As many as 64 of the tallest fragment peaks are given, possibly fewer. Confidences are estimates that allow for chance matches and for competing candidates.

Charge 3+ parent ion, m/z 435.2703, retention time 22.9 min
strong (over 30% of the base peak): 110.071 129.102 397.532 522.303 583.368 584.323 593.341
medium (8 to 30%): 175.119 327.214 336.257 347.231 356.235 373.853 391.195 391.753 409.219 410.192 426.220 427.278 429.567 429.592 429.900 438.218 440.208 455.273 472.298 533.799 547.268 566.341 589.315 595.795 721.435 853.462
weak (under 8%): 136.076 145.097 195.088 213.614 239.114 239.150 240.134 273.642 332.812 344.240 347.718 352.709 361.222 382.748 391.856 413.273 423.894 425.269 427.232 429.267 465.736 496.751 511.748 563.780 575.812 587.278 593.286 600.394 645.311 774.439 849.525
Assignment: RVAQKKASFLR
How sure: 0.99
Lower-ranked matches: none in contention
PTMs: none | Calculated monoisotopic mass: 1302.7884 Da | Protein match: Large ribosomal subunit protein uL18 (RPL5, P46777) | Protein positions: 279-289 | Neutral mass: 1302.789 Da | Order not fixed by the main ion series: R1-A3, S8-L10
Interpreted peaks: y1 at 175.119, y4 at 522.303, y5 at 593.341, y6 at 721.435, y6++ at 361.222, y7 at 849.525, y7++ at 425.269, b3 at 327.214, b4 at 455.273, b5 at 583.368, b6++ at 356.235, b7++ at 391.753, y6-NH3++ at 352.709, b2-NH3 at 239.150, b5-NH3 at 566.341, b6-H2O++ at 347.231, b6-NH3++ at 347.718, b7-H2O++ at 382.748, a4 at 427.278, parent-H2O+++ at 429.267, parent-NH3+++ at 429.592

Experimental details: In terms of species, the sample is from Homo sapiens. Recorded for this sample: extract: HLA-I bound peptides (immunoprecipitation). Digestion enzyme: none used. These are HCD spectra acquired on Orbitrap Fusion Lumos.